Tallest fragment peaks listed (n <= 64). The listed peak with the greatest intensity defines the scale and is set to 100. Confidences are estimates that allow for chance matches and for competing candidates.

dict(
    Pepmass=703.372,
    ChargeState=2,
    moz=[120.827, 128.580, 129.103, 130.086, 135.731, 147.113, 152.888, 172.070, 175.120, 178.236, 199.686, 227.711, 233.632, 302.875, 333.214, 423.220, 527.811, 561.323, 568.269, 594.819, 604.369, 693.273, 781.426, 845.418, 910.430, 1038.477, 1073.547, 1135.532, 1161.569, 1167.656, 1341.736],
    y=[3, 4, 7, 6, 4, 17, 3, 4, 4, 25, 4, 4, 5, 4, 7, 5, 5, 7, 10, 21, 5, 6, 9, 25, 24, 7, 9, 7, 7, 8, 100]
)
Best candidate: LRELM[Oxidation]ADVESVK
Certainty: very likely
Could also be: none
Modifications: oxidation on M5
Calculated mass: 1404.7283 Da
Share of listed intensity explained: 26%
Fragment assignments:
y1	147.11
y3	333.21
y5	561.32
b7	845.42
b7(2+)	423.22
b9	1073.55
y1-H2O	129.10
y1-NH3	130.09
b7-CH4SO	781.43

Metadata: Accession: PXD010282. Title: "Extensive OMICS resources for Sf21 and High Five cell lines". The study's record names Spodoptera frugiperda and Trichoplusia ni. The sample: strain: High Five; material: cells; extract: tryptic peptides, high pH reversed-phase prefractionated; method: MaxQuant Andromeda peak list, HCD FTMS. Enzymatic digestion was performed using trypsin. Where isotope peaks gave a fragment's charge, it was converted to its singly charged m/z.